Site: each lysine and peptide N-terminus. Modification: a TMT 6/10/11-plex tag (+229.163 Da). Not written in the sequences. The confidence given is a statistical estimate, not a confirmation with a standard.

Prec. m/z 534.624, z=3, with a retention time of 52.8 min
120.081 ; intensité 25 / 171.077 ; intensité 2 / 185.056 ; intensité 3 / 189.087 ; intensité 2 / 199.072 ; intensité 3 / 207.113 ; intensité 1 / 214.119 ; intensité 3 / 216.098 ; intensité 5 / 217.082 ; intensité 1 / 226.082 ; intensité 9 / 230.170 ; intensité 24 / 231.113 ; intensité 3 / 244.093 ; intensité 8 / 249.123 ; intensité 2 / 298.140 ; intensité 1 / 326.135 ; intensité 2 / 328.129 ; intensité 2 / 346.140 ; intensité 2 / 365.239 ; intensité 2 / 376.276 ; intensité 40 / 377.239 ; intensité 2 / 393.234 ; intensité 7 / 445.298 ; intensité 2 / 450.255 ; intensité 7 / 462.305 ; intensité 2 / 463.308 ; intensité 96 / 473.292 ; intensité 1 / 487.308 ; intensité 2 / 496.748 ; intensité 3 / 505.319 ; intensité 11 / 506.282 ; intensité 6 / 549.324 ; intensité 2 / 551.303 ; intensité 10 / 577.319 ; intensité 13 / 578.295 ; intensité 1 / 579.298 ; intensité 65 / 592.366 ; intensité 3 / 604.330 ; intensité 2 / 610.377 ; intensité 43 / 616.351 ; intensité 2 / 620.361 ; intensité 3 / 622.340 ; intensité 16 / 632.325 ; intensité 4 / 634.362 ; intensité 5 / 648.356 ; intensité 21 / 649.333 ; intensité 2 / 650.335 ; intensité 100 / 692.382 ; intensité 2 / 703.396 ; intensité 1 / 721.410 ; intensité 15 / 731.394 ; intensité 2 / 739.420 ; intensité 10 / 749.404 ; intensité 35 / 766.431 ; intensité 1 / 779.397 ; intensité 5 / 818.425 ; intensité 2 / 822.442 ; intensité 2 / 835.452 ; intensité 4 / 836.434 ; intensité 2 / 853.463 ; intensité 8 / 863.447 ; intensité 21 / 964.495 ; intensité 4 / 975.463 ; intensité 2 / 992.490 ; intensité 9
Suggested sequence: YGEAVNEFSK
How sure: 99%
Modifications: only the fixed ones
Calculated mass: 1600.8503 Da
Intensity explained: 84%
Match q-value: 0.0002
From protein: ALG-2 interacting protein X (ALiX, Q9VB05)
Position in protein: 40-49
Taxon: Drosophila melanogaster
Measured neutral mass: 1600.850 Da
Order taken from the database: none
Identified fragments: 376.276 y1, 463.308 y2, 610.377 y3, 739.420 y4, 853.463 y5, 393.234 b1, 450.255 b2, 579.298 b3, 650.335 b4, 749.404 b5, 863.447 b6, 992.490 b7, 445.298 y2-H2O, 592.366 y3-H2O, 721.410 y4-H2O, 835.452 y5-H2O, 836.434 y5-NH3, 632.325 b4-H2O, 731.394 b5-H2O, 975.463 b7-NH3, 365.239 a1, 551.303 a3, 622.340 a4, 964.495 a7, 214.119 int VN, 216.098 int NE-CO, 226.082 int NE-H2O, 244.093 int NE, 120.081 imm. F, 230.170 whole tag
Apparently also in the isolation window: FEAAMTSEEK/3 at m/z 534.28, with 505.319 y2, 506.282 b2, 577.319 b3, 634.362 y3, 648.356 b4, 779.397 b5, 822.442 y5

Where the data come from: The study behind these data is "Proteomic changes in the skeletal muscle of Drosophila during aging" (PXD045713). Taxon: Drosophila melanogaster. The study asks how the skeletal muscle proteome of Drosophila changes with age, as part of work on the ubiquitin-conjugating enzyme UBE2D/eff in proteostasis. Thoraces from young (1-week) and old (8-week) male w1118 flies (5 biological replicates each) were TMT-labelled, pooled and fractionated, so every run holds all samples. The sample: run type: fraction series; strain: w1118; material: thorax (skeletal muscle), male; mixed conditions: age 1 week and 8 weeks; fraction: 13. Protease used: trypsin. Instrument: Orbitrap Fusion (fragmentation by HCD).